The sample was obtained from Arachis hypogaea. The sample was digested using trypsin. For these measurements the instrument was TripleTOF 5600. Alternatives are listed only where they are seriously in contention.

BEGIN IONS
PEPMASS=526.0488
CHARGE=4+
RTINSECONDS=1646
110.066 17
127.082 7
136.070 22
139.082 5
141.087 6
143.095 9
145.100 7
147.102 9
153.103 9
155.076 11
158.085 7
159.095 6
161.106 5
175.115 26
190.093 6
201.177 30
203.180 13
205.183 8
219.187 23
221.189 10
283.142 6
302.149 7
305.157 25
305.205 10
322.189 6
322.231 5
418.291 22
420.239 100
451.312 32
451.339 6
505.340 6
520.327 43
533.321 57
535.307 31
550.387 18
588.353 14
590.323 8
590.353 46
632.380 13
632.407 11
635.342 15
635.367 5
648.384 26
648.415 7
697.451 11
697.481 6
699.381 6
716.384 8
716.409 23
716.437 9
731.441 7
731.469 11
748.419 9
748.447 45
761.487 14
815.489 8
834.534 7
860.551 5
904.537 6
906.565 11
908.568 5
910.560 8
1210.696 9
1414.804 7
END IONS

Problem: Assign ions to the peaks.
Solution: y1 = 451.31, y2 = 550.39, y3 = 697.45, y7 = 1210.70, y9 = 1414.80, b1 = 420.24, b2 = 533.32, b3 = 590.35, y9-NH3²⁺ = 699.38, internal-PGF = 302.15

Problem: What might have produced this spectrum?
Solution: [+304.2054]-DLGPGFYVNHFVK[+304.2054]
P(correct): 99%
Lower-ranked matches: none

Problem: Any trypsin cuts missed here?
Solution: None.

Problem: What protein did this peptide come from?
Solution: 3-hydroxyisobutyrate dehydrogenase-like 1, mitochondrial (Ahy_A03g014502, A0A445DY80), residues 260 to 272.

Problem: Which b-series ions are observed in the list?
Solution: b1, b2 and b3.